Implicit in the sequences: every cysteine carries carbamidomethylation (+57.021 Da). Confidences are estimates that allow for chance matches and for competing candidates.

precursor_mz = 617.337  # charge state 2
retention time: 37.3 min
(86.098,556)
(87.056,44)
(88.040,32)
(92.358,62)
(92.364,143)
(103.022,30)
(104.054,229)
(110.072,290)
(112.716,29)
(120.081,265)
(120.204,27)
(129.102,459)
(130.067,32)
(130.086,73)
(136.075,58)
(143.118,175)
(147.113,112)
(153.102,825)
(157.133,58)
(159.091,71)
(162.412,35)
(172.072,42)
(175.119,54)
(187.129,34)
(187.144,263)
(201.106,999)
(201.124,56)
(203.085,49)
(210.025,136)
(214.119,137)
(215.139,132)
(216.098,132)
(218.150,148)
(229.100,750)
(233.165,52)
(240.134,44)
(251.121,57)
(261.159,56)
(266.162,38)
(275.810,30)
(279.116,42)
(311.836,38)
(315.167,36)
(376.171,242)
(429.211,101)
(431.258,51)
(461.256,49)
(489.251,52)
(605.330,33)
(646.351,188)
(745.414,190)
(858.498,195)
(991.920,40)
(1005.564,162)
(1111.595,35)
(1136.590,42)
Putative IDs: {"PMFLVNTNVAK": "99%"}
Modifications: none | Matched intensity: 65% | Cleavages seen: 7 of 10 | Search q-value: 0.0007 | Precursor neutral mass: 1232.659 Da
Fragment ions:
(86.098,556) <L/I immonium>
(87.056,44) <N immonium>
(88.040,32) <unassigned>
(92.358,62) <unassigned>
(92.364,143) <unassigned>
(103.022,30) <unassigned>
(104.054,229) <M immonium>
(110.072,290) <unassigned>
(112.716,29) <unassigned>
(120.081,265) <F immonium>
(120.204,27) <unassigned>
(129.102,459) <y1-H2O>
(130.067,32) <unassigned>
(130.086,73) <y1-NH3>
(136.075,58) <unassigned>
(143.118,175) <unassigned>
(147.113,112) <y1>
(153.102,825) <unassigned>
(157.133,58) <unassigned>
(159.091,71) <unassigned>
(162.412,35) <unassigned>
(172.072,42) <unassigned>
(175.119,54) <unassigned>
(187.129,34) <unassigned>
(187.144,263) <unassigned>
(201.106,999) <a2>
(201.124,56) <y2-NH3>
(203.085,49) <unassigned>
(210.025,136) <unassigned>
(214.119,137) <internal-VN>
(215.139,132) <unassigned>
(216.098,132) <internal-NT>
(218.150,148) <y2>
(229.100,750) <b2>
(233.165,52) <internal-FL-CO>
(240.134,44) <unassigned>
(251.121,57) <internal-MF-CO>
(261.159,56) <internal-FL>
(266.162,38) <unassigned>
(275.810,30) <unassigned>
(279.116,42) <internal-MF>
(311.836,38) <unassigned>
(315.167,36) <y6-NH3^2+>
(376.171,242) <b3>
(429.211,101) <internal-VNTN>
(431.258,51) <y4>
(461.256,49) <a4>
(489.251,52) <b4>
(605.330,33) <unassigned>
(646.351,188) <y6>
(745.414,190) <y7>
(858.498,195) <y8>
(991.920,40) <unassigned>
(1005.564,162) <y9>
(1111.595,35) <unassigned>
(1136.590,42) <unassigned>

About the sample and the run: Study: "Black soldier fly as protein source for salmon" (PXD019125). Taxonomy: Salmo salar. Experimental condition: material: skin mucus; time: 7 weeks of feeding. Protein digestion was performed with trypsin. Acquisition: HCD on Q Exactive.